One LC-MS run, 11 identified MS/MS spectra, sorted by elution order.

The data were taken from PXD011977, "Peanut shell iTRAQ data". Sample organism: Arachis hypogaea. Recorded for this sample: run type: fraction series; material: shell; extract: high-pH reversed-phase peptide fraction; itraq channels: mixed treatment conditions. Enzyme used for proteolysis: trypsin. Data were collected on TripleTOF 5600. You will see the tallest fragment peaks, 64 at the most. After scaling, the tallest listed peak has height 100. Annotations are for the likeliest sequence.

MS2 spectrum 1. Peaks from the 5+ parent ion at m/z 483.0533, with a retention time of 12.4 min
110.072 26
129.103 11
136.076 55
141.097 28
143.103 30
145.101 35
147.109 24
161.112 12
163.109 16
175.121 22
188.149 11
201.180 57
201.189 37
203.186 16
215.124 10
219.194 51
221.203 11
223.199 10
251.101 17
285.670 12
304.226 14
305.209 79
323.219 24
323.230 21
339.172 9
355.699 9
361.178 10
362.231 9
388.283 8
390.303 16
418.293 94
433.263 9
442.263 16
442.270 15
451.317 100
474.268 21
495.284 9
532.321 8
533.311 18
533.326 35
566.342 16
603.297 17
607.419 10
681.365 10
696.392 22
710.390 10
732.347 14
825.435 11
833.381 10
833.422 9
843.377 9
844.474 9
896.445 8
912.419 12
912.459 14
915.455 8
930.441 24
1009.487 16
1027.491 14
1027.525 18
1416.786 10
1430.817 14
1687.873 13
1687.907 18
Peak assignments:
y1: 451.317
y2: 566.342
y3: 681.365
y7: 1416.786
b1: 418.293
b2: 533.326
b3: 696.392
b4: 825.435
a1: 390.303
immonium Y: 136.076
Peptide candidates:
1) [iTRAQ8plex]-IDYEAVSTDK[iTRAQ8plex]DDK[iTRAQ8plex] (0.99)
Mods: an iTRAQ 8-plex tag on the N-terminus, an iTRAQ 8-plex tag on K10 and an iTRAQ 8-plex tag on K13 | Calculated mass: 2410.2996 Da | Residues the ladder does not order: A5-V6, S7-K10

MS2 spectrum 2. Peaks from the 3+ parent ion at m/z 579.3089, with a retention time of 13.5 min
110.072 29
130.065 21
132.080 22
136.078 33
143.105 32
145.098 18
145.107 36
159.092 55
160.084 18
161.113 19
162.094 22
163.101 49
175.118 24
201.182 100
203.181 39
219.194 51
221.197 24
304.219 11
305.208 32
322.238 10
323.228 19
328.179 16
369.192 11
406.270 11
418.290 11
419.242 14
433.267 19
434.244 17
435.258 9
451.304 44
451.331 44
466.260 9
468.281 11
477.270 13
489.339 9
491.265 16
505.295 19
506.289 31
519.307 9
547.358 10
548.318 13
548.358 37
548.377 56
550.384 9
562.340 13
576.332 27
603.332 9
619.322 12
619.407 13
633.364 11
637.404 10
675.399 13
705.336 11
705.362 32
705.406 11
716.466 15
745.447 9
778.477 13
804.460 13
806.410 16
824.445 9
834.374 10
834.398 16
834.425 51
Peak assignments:
y2: 548.377
y3: 619.407
y4: 716.466
b2: 505.295
b3: 576.332
b4: 705.362
b5: 834.425
immonium W: 159.092
Peptide candidates:
1) [iTRAQ8plex]-EAAEEWPAPK[iTRAQ8plex] (0.99)
Mods: an iTRAQ 8-plex tag on the N-terminus and an iTRAQ 8-plex tag on K10 | Calculated mass: 1734.9402 Da | Residues the ladder does not order: E1-A2, P9-K10

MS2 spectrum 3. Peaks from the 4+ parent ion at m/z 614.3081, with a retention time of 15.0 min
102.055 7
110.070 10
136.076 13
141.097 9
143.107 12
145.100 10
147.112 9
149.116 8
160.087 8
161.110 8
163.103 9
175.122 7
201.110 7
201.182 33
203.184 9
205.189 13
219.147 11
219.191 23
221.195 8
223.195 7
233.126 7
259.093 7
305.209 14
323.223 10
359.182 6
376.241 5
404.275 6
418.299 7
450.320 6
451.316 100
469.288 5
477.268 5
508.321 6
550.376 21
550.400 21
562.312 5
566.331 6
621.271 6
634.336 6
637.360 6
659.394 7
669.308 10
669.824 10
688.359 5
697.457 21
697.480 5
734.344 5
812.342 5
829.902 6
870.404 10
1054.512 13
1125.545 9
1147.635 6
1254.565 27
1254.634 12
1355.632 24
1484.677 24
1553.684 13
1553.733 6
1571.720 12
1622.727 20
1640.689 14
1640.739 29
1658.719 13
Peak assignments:
y1: 451.316
y2: 550.376
y3: 697.457
b6: 1054.512
b7: 1125.545
b9: 1355.632
b10: 1484.677
b11: 1571.720
b12: 1658.719
b9-H2O^2: 669.308
b10-NH3^2: 734.344
b11-H2O: 1553.684
b12-H2O: 1640.739
b13-H2O^2: 870.404
immonium E: 102.055
immonium Y: 136.076
Peptide candidates:
1) [iTRAQ8plex]-YGREDEAETESSVFVK[iTRAQ8plex] (0.99)
Mods: an iTRAQ 8-plex tag on the N-terminus and an iTRAQ 8-plex tag on K16 | Calculated mass: 2453.2536 Da | Residues the ladder does not order: Y1-E6, E8-T9

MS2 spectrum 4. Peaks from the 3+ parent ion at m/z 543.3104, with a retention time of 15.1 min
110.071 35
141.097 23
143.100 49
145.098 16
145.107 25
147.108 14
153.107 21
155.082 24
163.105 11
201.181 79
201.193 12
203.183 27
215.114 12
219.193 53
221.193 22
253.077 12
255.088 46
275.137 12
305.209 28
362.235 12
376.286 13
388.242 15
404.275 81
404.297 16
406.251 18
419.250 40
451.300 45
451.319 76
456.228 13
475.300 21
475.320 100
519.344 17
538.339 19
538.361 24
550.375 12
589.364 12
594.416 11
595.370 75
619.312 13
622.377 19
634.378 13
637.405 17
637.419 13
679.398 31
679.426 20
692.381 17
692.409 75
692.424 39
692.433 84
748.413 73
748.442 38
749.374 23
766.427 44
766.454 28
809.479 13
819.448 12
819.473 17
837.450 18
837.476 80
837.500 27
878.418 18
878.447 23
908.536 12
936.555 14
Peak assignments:
y1: 451.319
y3: 595.370
y4: 692.424
b1: 404.275
b2: 475.320
b3: 622.377
b4: 679.398
b5: 766.427
b6: 837.476
b7: 936.555
b5-H2O: 748.442
b6-H2O: 819.473
a1: 376.286
a6: 809.479
Peptide candidates:
1) [iTRAQ8plex]-VAFGSAVPGSK[iTRAQ8plex] (0.99)
Mods: an iTRAQ 8-plex tag on the N-terminus and an iTRAQ 8-plex tag on K11 | Calculated mass: 1626.9555 Da | Residues the ladder does not order: G9-S10

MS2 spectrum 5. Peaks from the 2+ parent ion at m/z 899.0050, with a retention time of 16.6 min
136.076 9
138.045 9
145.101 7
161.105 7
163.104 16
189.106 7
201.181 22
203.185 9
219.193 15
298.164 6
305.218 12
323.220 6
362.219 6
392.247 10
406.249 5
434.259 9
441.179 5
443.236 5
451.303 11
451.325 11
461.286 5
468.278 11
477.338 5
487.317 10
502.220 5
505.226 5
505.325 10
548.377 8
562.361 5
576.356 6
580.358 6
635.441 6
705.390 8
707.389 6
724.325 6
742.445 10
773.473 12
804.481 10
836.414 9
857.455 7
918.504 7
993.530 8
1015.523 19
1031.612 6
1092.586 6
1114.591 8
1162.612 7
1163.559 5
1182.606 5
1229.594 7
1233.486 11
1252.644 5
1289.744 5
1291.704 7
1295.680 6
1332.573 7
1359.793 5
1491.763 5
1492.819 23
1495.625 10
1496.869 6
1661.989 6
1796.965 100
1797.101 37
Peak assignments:
y1: 451.325
y3: 635.441
b1: 392.247
b2: 505.325
b3: 576.356
b5: 804.481
b6: 918.504
b8: 1162.612
b2-H2O: 487.317
a2: 477.338
a3: 548.377
Peptide candidates:
1) [iTRAQ8plex]-SIAEVNEDALK[iTRAQ8plex] (0.90)
Mods: an iTRAQ 8-plex tag on the N-terminus and an iTRAQ 8-plex tag on K11 | Calculated mass: 1796.0141 Da | Residues the ladder does not order: E4-V5, E7-D8, A9-L10

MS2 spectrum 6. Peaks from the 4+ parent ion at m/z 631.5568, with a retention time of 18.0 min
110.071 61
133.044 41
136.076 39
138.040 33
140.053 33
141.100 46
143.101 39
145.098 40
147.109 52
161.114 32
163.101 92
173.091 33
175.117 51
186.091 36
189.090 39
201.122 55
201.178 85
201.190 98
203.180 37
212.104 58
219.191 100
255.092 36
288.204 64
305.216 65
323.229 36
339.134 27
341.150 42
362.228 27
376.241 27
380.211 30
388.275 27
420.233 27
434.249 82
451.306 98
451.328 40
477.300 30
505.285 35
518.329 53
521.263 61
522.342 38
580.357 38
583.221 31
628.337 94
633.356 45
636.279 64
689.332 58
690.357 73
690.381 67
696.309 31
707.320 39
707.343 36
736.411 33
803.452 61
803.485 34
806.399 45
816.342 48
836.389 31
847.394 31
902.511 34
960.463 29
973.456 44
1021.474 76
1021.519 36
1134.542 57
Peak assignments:
y1: 175.117
y5: 521.263
y6: 636.279
y7: 707.343
y8: 806.399
b1: 434.249
b2: 505.285
b3: 633.356
b4: 690.381
b5: 803.452
b6: 902.511
y7-H2O: 689.332
a2: 477.300
Peptide candidates:
1) [iTRAQ8plex]-EAQGLVPNSTAETDVADSATSR (0.90)
Mods: an iTRAQ 8-plex tag on the N-terminus | Calculated mass: 2522.2403 Da | Source protein: Uncharacterized protein (Ahy_B02g060558, A0A445AIP1) | Residues the ladder does not order: P7-D14, S18-S21

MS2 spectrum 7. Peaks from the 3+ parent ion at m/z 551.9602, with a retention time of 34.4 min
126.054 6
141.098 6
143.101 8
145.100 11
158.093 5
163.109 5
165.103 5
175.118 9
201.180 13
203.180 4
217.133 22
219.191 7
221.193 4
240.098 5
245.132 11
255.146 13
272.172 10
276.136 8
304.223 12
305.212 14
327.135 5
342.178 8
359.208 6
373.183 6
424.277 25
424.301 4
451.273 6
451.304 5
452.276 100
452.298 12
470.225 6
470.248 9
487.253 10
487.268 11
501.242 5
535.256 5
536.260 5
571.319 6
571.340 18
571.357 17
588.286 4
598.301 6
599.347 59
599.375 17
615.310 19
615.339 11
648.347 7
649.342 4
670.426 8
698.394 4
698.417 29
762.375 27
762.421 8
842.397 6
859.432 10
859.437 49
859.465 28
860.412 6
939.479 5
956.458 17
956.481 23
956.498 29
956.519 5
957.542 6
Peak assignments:
y1: 175.118
y2: 272.172
y3: 359.208
y4: 487.268
y5: 615.310
y6: 762.375
y7: 859.437
y8: 956.498
b1: 452.276
b2: 599.347
b3: 698.417
y1-NH3: 158.093
y2-NH3: 255.146
y3-NH3: 342.178
y5-NH3: 598.301
y6-NH3^2: 373.183
y8-NH3: 939.479
a2: 571.357
a3: 670.426
int. PFQQ: 501.242
cleaved tag: 305.212
Peptide candidates:
1) [iTRAQ8plex]-FFVPPFQQSPR (0.99)
Mods: an iTRAQ 8-plex tag on the N-terminus | Calculated mass: 1652.8982 Da | Residues the ladder does not order: none

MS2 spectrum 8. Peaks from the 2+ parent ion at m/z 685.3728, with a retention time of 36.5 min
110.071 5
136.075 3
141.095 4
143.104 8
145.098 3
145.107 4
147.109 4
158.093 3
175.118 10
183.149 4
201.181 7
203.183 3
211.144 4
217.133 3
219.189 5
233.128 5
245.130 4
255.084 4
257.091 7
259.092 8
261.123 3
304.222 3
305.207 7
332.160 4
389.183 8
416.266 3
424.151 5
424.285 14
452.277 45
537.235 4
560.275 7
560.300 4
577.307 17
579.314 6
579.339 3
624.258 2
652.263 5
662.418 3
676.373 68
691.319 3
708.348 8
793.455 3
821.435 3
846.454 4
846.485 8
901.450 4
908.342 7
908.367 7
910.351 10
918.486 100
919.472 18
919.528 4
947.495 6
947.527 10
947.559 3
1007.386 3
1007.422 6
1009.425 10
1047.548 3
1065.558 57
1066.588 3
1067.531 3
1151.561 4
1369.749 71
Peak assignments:
y1: 175.118
y5: 577.307
y6: 708.348
y7: 821.435
y8: 918.486
b1: 452.277
b3: 662.418
b4: 793.455
y1-NH3: 158.093
y5-NH3: 560.275
y6-NH3: 691.319
y8-NH3: 901.450
a1: 424.285
parent-H2O^2: 676.373
parent: 1369.749
int. PI-CO: 183.149
int. PI: 211.144
int. IM: 245.130
int. PFS: 332.160
Peptide candidates:
1) [iTRAQ8plex]-FPIMPFSAR (0.99)
Mods: an iTRAQ 8-plex tag on the N-terminus | Calculated mass: 1368.7531 Da | Residues the ladder does not order: P5-A8

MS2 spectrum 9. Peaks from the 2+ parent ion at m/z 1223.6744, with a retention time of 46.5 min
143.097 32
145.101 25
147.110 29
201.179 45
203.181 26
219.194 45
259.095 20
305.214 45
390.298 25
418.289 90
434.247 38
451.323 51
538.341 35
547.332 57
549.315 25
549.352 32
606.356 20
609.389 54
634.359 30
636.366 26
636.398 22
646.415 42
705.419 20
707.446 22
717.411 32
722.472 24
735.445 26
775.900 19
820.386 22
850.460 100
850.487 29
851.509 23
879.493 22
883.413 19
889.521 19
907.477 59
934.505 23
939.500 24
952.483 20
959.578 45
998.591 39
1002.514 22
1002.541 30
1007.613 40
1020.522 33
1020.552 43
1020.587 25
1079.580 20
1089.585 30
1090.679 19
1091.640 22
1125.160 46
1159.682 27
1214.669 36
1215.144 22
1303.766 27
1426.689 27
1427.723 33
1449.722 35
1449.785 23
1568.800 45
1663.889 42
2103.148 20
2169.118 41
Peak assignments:
y1: 451.323
y2: 538.341
y3: 609.389
y4: 722.472
y5: 851.509
y6: 998.591
y8^2: 606.356
b1: 418.289
b3: 636.366
b4: 735.445
b7-NH3: 1002.541
b8-NH3: 1089.585
a1: 390.298
a4: 707.446
parent-H2O^2: 1214.669
parent-NH3^2: 1215.144
cleaved tag: 305.214
Peptide candidates:
1) [iTRAQ8plex]-IMSVNGLSENVFEIASK[iTRAQ8plex] (0.99)
Mods: an iTRAQ 8-plex tag on the N-terminus and an iTRAQ 8-plex tag on K17 | Calculated mass: 2445.3399 Da | Residues the ladder does not order: M2-S3, N5-E9, N10-V11

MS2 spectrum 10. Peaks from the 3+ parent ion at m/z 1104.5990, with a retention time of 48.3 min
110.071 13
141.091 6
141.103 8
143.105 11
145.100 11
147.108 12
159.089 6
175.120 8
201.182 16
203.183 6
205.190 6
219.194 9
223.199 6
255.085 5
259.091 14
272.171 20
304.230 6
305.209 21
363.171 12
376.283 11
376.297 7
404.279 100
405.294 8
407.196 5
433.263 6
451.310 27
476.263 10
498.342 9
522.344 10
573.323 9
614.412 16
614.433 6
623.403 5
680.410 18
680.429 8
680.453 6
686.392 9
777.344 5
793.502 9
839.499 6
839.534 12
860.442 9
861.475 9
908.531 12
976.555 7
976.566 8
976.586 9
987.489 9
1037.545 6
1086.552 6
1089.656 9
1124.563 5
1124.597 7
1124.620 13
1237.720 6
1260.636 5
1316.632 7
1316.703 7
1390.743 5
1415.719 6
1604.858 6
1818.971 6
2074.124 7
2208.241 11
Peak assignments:
y1: 451.310
y3: 623.403
y4: 680.429
y5: 793.502
y6: 908.531
y8: 1124.620
b1: 404.279
b3: 614.412
b5: 839.534
b6: 976.586
b7: 1089.656
b11: 1604.858
b12^2: 860.442
b13: 1818.971
b20^2: 1316.703
a1: 376.283
int. LPQH: 476.263
int. PLPQHL: 686.392
immonium H: 110.071
immonium W: 159.089
cleaved tag: 305.209
Peptide candidates:
1) [iTRAQ8plex]-VPLPQHLWDVDDVQQLSEDIGTAK[iTRAQ8plex] (0.99)
Mods: an iTRAQ 8-plex tag on the N-terminus and an iTRAQ 8-plex tag on K24 | Calculated mass: 3310.7659 Da | Residues the ladder does not order: P2-L3, P4-Q5, W8-D11, Q14-L16, S17-E18, T22-A23

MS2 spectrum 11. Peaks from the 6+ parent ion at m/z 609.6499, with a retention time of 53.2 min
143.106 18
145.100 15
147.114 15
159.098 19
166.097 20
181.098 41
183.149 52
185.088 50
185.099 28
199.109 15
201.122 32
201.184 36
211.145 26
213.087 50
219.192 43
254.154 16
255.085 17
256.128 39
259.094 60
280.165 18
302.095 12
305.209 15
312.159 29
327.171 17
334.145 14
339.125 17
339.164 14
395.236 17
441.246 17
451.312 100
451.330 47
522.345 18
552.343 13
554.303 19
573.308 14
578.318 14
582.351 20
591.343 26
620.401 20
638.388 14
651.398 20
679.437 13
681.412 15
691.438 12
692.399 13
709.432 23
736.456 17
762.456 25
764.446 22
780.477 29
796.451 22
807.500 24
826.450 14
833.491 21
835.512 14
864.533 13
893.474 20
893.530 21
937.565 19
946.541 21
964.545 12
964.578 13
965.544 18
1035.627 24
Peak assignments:
y1: 451.312
y2: 582.351
y4: 796.451
b2: 185.088
b3: 256.128
b4: 327.171
b6: 554.303
b8: 764.446
b10: 964.545
y10-NH3^2: 692.399
b10-H2O: 946.541
int. EGD: 302.095
int. PIVTVQ: 638.388
cleaved tag: 305.209
Peptide candidates:
1) [Acetyl]-AAAAARPIVTVQALEGDMATDSAPTVPLPDVMK[iTRAQ8plex] (0.90)
Mods: acetylation on the N-terminus and an iTRAQ 8-plex tag on K33 | Calculated mass: 3651.9159 Da | Residues the ladder does not order: A1-A2, A5-R6, P7-I8, V9-T10, V11-P29, D30-V31